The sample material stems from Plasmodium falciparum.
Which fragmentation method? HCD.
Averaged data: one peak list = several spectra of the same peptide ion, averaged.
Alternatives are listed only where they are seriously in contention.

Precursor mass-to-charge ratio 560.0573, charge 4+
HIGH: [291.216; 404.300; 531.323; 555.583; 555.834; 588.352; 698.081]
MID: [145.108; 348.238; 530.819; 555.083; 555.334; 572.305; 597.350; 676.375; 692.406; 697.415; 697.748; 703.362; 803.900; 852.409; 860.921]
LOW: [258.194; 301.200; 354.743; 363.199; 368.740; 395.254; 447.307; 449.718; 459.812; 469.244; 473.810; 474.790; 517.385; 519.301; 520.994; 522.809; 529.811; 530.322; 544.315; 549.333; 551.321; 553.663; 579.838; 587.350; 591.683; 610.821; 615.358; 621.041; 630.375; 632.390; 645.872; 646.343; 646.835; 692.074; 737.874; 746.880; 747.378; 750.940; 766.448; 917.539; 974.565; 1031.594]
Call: (+144.10)-LHYTK(+144.10)EC(+57.02)ANSNNILK(+144.10) - 99%
Modifications: an iTRAQ 4-plex tag on the N-terminus, an iTRAQ 4-plex tag on K5, carbamidomethylation on C7 and an iTRAQ 4-plex tag on K15; Elemental formula: C89[13C]9H161N26[15N]3O28S; Monoisotopic mass: 2236.2000 Da; Explained intensity: 33%; Cleavages seen: 10 of 14; Protein: High molecular weight rhoptry protein 3 (RhopH3, Q8I395); Species: Plasmodium falciparum; Residues whose order the peaks leave open: Y3-C7
Annotated peaks: 145.108 [tag ion] | 258.194 [b1] | 291.216 [y1] | 395.254 [b2] | 404.300 [y2] | 469.244 [b9+++] | 517.385 [y3] | 530.322 [a3] | 610.821 [b7++] | 646.343 [b8++] | 646.835 [b8++ isotope] | 703.362 [b9++] | 737.874 [b10-H2O++] | 746.880 [b10++] | 747.378 [b10++ isotope] | 803.900 [b11++] | 852.409 [b12-NH3++] | 860.921 [b12++]